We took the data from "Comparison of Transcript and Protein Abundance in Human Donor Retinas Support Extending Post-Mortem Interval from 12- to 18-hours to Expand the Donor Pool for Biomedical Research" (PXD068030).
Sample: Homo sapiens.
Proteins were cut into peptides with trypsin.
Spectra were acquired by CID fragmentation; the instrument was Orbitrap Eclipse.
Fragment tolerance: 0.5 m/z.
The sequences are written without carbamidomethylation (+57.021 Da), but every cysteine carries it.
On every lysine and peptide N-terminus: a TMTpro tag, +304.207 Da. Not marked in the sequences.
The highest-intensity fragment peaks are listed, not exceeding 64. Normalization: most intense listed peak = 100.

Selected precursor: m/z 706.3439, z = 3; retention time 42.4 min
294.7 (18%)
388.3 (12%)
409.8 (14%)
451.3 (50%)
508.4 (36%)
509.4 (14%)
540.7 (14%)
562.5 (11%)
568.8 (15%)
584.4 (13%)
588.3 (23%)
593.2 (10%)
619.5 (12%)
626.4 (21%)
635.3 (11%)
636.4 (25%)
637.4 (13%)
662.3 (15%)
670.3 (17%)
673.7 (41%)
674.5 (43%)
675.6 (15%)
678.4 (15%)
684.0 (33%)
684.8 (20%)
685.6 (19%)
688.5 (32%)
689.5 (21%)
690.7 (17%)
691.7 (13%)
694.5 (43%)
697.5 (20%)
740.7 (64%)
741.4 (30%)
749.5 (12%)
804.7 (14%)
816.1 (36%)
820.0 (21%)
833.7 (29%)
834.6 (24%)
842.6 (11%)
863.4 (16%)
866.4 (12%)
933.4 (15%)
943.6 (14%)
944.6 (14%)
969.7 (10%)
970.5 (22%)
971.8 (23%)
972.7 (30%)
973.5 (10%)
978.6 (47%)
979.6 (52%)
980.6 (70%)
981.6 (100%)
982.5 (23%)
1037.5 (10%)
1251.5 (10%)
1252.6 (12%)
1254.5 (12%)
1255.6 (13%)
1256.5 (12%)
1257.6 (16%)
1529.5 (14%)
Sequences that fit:
#1 SGWNNSSFDDDHK: 0.99
PTMs: only the fixed ones | Elemental formula: C79[13C]14H135N21[15N]4O31 | Share of listed intensity explained: 18% | Backbone bonds with an ion: 9 of 12 | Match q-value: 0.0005 | Source protein: Plakophilin-4 (PKP4, Q99569) | Cleavage: one end was not made by the enzyme | Order not shown by the fragments: S1-W3
Interpreted peaks:
294.7 (18%) [y2++]
388.3 (12%) [none]
409.8 (14%) [y4++]
451.3 (50%) [y1]
508.4 (36%) [none]
509.4 (14%) [none]
540.7 (14%) [y6++]
562.5 (11%) [none]
568.8 (15%) [none]
584.4 (13%) [y7++]
588.3 (23%) [y2]
593.2 (10%) [b8++]
619.5 (12%) [none]
626.4 (21%) [none]
635.3 (11%) [b3]
636.4 (25%) [none]
637.4 (13%) [none]
662.3 (15%) [none]
670.3 (17%) [none]
673.7 (41%) [none]
674.5 (43%) [none]
675.6 (15%) [none]
678.4 (15%) [none]
684.0 (33%) [none]
684.8 (20%) [none]
685.6 (19%) [none]
688.5 (32%) [none]
689.5 (21%) [none]
690.7 (17%) [none]
691.7 (13%) [none]
694.5 (43%) [none]
697.5 (20%) [none]
740.7 (64%) [none]
741.4 (30%) [none]
749.5 (12%) [b4]
804.7 (14%) [none]
816.1 (36%) [none]
820.0 (21%) [none]
833.7 (29%) [b12++]
834.6 (24%) [none]
842.6 (11%) [none]
863.4 (16%) [b5 or y12++]
866.4 (12%) [none]
933.4 (15%) [y5]
943.6 (14%) [none]
944.6 (14%) [none]
969.7 (10%) [none]
970.5 (22%) [none]
971.8 (23%) [none]
972.7 (30%) [none]
973.5 (10%) [none]
978.6 (47%) [none]
979.6 (52%) [none]
980.6 (70%) [none]
981.6 (100%) [none]
982.5 (23%) [none]
1037.5 (10%) [b7]
1251.5 (10%) [none]
1252.6 (12%) [none]
1254.5 (12%) [y8]
1255.6 (13%) [none]
1256.5 (12%) [none]
1257.6 (16%) [none]
1529.5 (14%) [b11]